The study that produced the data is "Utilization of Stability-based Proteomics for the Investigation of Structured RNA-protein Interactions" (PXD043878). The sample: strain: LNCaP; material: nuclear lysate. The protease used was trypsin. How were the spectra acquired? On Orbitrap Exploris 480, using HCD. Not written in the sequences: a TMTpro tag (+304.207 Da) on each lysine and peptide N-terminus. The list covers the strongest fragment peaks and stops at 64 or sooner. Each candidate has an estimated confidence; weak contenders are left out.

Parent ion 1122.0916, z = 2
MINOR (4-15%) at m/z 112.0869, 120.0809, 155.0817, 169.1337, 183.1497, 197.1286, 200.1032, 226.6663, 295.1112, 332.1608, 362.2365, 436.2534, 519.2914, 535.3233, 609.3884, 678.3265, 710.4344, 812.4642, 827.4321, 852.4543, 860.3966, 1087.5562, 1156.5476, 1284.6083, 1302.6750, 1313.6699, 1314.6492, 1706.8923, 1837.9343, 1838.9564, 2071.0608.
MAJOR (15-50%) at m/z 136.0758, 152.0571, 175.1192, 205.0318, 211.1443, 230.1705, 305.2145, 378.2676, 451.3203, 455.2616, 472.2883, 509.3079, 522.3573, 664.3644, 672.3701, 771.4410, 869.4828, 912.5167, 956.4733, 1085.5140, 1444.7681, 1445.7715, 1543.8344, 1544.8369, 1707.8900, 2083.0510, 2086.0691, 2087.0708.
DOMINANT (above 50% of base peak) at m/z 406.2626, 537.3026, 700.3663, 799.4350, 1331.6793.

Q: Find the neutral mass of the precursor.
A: In daltons, 2242.169, from (m/z − 1.00728) × 2.

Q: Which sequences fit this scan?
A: {"TMYVLPFSMGPVGSPLSR": 0.99}

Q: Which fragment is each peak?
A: 175.1192 (y1) | 472.2883 (y4) | 812.4642 (y8) | 869.4828 (y9) | 1087.5562 (y11) | 1331.6793 (y13) | 1444.7681 (y14) | 1543.8344 (y15) | 1706.8923 (y16) | 1837.9343 (y17) | 406.2626 (b1) | 537.3026 (b2) | 700.3663 (b3) | 799.4350 (b4) | 912.5167 (b5) | 455.2616 (y4-NH3) | 852.4543 (y9-NH3) | 1313.6699 (y13-H2O) | 1314.6492 (y13-NH3) | 519.2914 (b2-H2O) | 378.2676 (a1) | 509.3079 (a2) | 672.3701 (a3) | 771.4410 (a4) | 155.0817 (internal GP) | 169.1337 (internal PV-CO) | 183.1497 (internal LP-CO) | 197.1286 (internal PV) | 211.1443 (internal LP) | 295.1112 (internal MY) | 332.1608 (internal PFS) | 112.0869 (imm R-NH3) | 120.0809 (imm F) | 136.0758 (imm Y) | 305.2145 (whole tag) | 1445.7715 (y14 M+1) | 1544.8369 (y15 M+1) | 1707.8900 (y16 M+1)

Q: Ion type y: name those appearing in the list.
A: y1, y4, y8, y9, y11, y13, y14, y15, y16 and y17.

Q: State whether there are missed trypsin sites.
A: No.

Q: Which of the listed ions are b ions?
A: b1, b2, b3, b4 and b5.

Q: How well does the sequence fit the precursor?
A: Referenced to the computed m/z of 1122.0980, the error is -5.7 ppm.